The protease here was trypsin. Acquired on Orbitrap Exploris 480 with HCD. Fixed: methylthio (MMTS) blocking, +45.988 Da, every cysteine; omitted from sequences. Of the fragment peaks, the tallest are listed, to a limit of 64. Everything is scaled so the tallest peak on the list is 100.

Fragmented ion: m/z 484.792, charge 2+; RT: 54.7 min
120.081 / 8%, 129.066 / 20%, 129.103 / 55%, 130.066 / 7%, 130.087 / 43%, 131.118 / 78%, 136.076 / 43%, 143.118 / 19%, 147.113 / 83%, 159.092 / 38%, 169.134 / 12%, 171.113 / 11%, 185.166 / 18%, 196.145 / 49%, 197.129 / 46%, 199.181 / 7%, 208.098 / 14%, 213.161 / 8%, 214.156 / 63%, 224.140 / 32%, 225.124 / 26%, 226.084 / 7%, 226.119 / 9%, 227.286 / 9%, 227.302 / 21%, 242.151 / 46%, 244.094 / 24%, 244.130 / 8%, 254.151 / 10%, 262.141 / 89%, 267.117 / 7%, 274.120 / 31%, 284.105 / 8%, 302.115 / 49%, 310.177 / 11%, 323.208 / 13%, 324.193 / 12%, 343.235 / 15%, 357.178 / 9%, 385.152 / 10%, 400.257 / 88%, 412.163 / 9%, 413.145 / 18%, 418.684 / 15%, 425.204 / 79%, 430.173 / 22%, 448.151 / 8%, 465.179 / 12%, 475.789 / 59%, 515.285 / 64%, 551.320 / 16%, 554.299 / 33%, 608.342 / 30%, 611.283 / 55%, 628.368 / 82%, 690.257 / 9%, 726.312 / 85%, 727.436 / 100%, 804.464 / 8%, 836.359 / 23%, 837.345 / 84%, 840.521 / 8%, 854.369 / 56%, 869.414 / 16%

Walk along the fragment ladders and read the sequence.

Precursor: m/z 484.792; charge: 2+; neutral mass: 967.569 Da.

y fragments, read from the C-terminus, starting with one water and one proton (19.018):
y1 147.113: +128.095 = K
y3 343.235: +196.122 = a gap that may be P + V (this step gives no order)
y4 400.257: +57.022 = G
y5 515.285: +115.028 = D
y6 628.368: +113.083 = L/I
y7 727.436: +99.068 = V
y8 840.521: +113.085 = L/I
Last y -> MH+ (whole peptide): 128.06 = Q

Reading, N- to C-terminus: QLVLDG(196.122 Da)K (unresolved stretches are given as masses). L stands for leucine or isoleucine, which have the same mass.

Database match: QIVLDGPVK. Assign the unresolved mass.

196.122 = PV (calculated 196.121)
The whole peptide comes to 967.570 Da, against 967.569 measured.

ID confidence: secure
Assignments: y(1) 147.113; y(3) 343.235; y(4) 400.257; y(5) 515.285; y(6) 628.368; y(7) 727.436; y(8) 840.521; b(2) 242.151; y(1)-H2O 129.103; y(1)-NH3 130.087; b(2)-H2O 224.140; b(2)-NH3 225.124; b(3)-H2O 323.208; b(3)-NH3 324.193; b(5)-H2O 551.320; b(6)-H2O 608.342; b(8)-H2O 804.464; a(2) 214.156; precursor-H2O++ 475.789; int(GPV) 254.151